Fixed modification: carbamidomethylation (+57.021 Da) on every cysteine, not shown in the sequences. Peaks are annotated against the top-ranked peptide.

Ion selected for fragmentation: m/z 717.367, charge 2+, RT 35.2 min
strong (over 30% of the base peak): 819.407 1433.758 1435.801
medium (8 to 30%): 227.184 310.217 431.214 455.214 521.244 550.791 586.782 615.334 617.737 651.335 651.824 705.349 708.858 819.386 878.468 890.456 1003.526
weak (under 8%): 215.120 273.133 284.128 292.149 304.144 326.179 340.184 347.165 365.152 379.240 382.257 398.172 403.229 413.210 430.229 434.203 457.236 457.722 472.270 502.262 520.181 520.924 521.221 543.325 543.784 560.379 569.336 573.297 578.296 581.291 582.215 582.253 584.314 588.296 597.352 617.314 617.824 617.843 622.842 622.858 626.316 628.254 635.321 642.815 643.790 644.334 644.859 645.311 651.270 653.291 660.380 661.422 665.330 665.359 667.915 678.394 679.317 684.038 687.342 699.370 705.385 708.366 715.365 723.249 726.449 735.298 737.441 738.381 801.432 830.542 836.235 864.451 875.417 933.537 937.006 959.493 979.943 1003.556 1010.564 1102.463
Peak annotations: 708.858 prec-17(2+) | 651.824 y13-18(2+) | 431.214 b4 | 819.386 y8 | 705.349 y7 | 1003.526 y10 | 615.334 b6 | 521.221 y5 | 413.210 b4-18 | 347.165 y3 | 502.262 y10(2+) | 617.314 y12(2+) | 434.203 y4 | 687.342 y7-18 | 543.784 y11-18(2+) | 708.366 prec-18(2+)
Call: LSETLANALSSN(deam)GR
Certainty: good
Next best: none close
PTMs: deamidation on N12 | Elemental formula: C58H100N18O24 | Theoretical neutral mass: 1432.7158 Da | Bond coverage: 7 of 13 | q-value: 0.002 | Residues the ladder does not order: L1-S2, E3-T4, L5-A6, A8-L9, N12-R14

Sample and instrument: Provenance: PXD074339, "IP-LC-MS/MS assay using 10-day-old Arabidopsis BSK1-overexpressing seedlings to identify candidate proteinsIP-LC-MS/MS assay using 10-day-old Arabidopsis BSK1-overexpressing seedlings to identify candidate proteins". The sample material stems from Arabidopsis thaliana. Recorded for this sample: material: seedlings; time: 10 days; extract: anti-GFP immunoprecipitation. Cleaved with trypsin. Mass spectrometer: timsTOF Pro. Fragmentation method: CID.